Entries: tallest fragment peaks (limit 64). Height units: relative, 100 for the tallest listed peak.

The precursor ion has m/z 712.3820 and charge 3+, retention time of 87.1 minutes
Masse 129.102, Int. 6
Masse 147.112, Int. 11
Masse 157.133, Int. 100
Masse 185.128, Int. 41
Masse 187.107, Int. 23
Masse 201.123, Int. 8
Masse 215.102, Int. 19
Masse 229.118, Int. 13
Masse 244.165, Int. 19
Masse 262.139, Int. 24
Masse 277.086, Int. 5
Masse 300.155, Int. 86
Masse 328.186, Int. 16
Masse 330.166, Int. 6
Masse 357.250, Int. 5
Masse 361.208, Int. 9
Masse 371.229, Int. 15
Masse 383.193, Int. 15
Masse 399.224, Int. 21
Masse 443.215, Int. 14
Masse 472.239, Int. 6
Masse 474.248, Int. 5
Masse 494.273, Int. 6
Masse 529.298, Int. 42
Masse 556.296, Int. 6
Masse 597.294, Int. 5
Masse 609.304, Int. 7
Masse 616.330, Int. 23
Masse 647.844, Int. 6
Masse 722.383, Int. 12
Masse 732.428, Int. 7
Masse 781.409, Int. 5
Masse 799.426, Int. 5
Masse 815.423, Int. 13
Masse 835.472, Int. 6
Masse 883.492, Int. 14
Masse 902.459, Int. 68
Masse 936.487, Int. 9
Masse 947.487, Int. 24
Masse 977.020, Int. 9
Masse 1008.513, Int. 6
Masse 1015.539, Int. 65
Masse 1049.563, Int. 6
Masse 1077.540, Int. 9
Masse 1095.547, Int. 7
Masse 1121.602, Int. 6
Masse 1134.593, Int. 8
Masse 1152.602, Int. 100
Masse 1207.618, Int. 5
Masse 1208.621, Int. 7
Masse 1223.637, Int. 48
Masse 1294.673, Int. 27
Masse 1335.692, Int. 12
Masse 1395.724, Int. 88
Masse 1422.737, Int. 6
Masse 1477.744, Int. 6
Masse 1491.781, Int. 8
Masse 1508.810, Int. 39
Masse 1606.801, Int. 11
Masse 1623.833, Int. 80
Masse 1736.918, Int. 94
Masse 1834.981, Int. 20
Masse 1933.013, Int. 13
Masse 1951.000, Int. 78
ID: AIDVLDITAAHLSAQSPAVDK
Reliability: 0.99
Modifications: none | Theoretical neutral mass: 2134.1270 Da | Error: -1.3 ppm | Bond coverage: 17 of 20 | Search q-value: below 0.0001 | Protein match: ATP-dependent Clp protease ATP-binding subunit ClpL (clpL, Q99R88) | Protein positions: 312-332 | Organism: Staphylococcus aureus | Observed mass: 2134.124 Da | Residues the ladder does not order: A1-I2, A14-Q15, P17-A18
Peak annotations: y1 (147.112); y2 (262.139); y3 (361.208); y5 (529.298); y6 (616.330); y8 (815.423); y9 (902.459); y10 (1015.539); y11 (1152.602); y12 (1223.637); y13 (1294.673); y13^2 (647.844); y14 (1395.724); y15 (1508.810); y16 (1623.833); y17 (1736.918); y19 (1951.000); b2 (185.128); b3 (300.155); b4 (399.224); y1-18 (129.102); y9-17^2 (443.215); y11-18 (1134.593); y15-17 (1491.781); y16-17 (1606.801); y19-18 (1933.013); a2 (157.133); a4 (371.229); DV-28 internal (187.107); LS internal (201.123); DV internal (215.102); ID internal (229.118); IDV internal (328.186); DIT internal (330.166); PAVD internal (383.193)

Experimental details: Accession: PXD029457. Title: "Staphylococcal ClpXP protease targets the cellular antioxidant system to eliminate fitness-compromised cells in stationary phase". Sample origin: Staphylococcus aureus. Peptides were generated by digestion with trypsin. Spectra were acquired on Orbitrap Fusion Lumos.